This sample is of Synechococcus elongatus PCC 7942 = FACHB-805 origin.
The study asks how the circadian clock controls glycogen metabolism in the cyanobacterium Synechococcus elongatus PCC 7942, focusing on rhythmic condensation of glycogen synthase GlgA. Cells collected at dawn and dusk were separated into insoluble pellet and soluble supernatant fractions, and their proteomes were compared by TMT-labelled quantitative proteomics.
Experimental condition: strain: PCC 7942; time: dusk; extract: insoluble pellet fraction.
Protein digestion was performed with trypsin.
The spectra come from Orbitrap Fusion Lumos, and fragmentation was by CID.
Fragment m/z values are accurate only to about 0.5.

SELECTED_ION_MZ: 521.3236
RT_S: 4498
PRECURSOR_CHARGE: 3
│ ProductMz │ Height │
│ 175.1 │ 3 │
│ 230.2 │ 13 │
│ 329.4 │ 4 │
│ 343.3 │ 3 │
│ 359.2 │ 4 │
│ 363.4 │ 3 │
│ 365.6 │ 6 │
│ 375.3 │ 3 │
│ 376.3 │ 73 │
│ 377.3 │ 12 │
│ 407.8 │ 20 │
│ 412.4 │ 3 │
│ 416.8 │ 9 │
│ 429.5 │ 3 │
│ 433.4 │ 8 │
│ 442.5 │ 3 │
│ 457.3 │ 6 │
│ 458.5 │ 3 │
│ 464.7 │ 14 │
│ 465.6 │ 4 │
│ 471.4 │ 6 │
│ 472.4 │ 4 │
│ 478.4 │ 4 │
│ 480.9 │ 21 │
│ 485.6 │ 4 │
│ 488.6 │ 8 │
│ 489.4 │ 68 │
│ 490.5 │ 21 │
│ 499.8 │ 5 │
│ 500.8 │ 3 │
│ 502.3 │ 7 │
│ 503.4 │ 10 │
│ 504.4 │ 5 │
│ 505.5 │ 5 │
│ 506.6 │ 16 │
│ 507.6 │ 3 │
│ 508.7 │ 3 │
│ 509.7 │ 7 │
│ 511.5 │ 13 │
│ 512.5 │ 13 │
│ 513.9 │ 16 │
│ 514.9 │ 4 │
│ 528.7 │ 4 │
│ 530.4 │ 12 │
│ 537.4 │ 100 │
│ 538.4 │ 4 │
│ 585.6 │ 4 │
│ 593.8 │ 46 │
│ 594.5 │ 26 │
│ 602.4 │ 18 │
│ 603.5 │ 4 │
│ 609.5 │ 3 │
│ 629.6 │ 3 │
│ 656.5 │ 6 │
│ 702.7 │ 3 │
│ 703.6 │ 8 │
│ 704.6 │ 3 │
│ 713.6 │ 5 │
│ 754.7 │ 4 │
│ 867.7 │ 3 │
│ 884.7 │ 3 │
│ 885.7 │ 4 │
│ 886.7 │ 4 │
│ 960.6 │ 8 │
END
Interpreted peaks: y1 at 376.3 | y2 at 489.4 | b5 at 703.6 | b6^2 at 416.8 | b9^2 at 593.8 | y4-17 at 713.6 | b6-18^2 at 407.8 | b7^2 or y6^2 at 480.9 | y7^2 or b8^2 at 537.4 | b4 or y3 at 602.4 | y1+i at 377.3 | y2+i at 490.5 | b5+i at 704.6
Shortlist:
1. [TMT6plex]-TSAITEQLLK[TMT6plex] - very strong
PTMs: a TMT 6/10/11-plex tag on the N-terminus and a TMT 6/10/11-plex tag on K10
Precursor error: -0.2 ppm
Intensity explained: 56%
Cleavages seen: 4 of 9
Taxon: Synechococcus elongatus
Neutral mass: 1560.949 Da
Order taken from the database: T1-T5, Q7-L8